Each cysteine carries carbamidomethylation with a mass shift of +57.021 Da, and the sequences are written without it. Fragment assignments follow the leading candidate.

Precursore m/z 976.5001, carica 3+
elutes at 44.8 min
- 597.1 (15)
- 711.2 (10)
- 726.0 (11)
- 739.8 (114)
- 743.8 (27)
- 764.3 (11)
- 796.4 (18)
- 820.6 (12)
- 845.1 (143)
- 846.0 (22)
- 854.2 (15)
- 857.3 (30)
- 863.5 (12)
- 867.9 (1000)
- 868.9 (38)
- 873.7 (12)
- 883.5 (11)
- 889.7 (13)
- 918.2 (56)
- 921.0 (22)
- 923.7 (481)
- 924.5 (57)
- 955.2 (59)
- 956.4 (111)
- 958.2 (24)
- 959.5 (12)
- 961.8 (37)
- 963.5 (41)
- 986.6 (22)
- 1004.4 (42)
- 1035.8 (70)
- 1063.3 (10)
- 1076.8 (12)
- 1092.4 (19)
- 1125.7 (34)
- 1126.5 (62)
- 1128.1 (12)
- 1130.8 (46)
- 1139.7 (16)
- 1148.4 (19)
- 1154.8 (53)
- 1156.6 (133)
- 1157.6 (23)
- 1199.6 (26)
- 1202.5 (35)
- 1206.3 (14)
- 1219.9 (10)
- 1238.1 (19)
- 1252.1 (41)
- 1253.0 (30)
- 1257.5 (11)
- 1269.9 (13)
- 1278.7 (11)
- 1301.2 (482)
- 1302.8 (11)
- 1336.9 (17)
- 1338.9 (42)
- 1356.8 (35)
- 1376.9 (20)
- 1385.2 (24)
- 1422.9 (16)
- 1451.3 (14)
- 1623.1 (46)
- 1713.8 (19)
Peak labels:
mz,ion
743.8,y12++
857.3,y14++ +QV
1154.8,y21++
1301.2,y24++ +PPV
867.9,y24+++
1385.2,y26++ +PA
923.7,y26+++
1125.7,b13-H2O+
Sequence: ASPAPPVGPALGQAQVNIMGFCKEFNAR
Match probability: 0.98
Other candidates: nothing close
Formula: C129H203N37O37S2 | Error: +6.9 ppm | Bonds covered: 5 of 27 | Source protein: Large ribosomal subunit protein uL11 (rplK, A0A2T5IJA7) | Protein positions: 18-45 | Taxon: Trichococcus patagoniensis | Measured neutral mass: 2926.478 Da | Order not shown by the fragments: A1-S2, P3-A4, P5-V7, G8-A14, Q15-V16, N17-R28

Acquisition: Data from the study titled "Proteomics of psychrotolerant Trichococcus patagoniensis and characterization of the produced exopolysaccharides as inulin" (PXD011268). The sample was obtained from Trichococcus patagoniensis. Sample details: strain: DSM 18806T; material: cells; treatment: growth at 0 °C; extract: French press lysate, in-gel tryptic digest; fraction: gel slice d. Peptides were produced with trypsin as the protease. Acquired on LTQ Orbitrap with CID. Low-resolution MS/MS; allow 0.5 m/z on fragment masses.